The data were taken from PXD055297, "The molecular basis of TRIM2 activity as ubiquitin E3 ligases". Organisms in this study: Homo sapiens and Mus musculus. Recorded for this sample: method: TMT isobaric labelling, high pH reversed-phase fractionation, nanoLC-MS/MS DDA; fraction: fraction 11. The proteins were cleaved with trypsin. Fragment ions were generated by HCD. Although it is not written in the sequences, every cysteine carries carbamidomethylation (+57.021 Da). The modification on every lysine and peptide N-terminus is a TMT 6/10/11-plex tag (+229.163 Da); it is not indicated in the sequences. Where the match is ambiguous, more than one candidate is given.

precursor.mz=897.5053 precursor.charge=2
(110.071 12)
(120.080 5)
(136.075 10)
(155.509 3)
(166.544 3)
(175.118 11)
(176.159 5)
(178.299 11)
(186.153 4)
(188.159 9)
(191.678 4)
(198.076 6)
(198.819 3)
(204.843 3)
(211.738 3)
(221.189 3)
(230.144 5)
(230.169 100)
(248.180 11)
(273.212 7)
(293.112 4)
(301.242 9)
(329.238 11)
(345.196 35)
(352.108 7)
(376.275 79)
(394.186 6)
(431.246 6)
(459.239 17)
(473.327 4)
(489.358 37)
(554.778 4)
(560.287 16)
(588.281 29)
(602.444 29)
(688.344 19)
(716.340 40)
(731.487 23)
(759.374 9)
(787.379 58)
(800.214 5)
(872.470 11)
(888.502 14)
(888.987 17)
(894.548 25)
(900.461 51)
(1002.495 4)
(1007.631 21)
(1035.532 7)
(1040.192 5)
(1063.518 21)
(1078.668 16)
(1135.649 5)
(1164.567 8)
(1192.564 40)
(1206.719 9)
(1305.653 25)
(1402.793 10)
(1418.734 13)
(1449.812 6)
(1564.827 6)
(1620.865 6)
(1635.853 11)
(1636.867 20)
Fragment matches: 230.169 [tag ion] | 376.275 [y1] | 787.379 [b5] | 900.461 [b6] | 1192.564 [b8] | 716.340 [b4] | 489.358 [y2] | 345.196 [b1] | 588.281 [b3] | 602.444 [y3] | 1305.653 [b9] | 894.548 [y5] | 731.487 [y4] | 1063.518 [b7] | 1007.631 [y6] | 688.344 [a4] | 459.239 [b2] | 888.987 [p-NH3++] | 1078.668 [y7] | 560.287 [a3] | 888.502 [p-H2O++] | 1418.734 [b10] | 872.470 [a6] | 136.075 [imm(Y)] | 1206.719 [y8] | 1164.567 [a8] | 1035.532 [a7] | 431.246 [a2] | 1449.812 [y10] | 293.112 [internal YE]
Top hit: DNEQALYELLK (0.99)
Modified residues: only the fixed ones; Precursor error: -0.9 ppm; Explained intensity: 77%; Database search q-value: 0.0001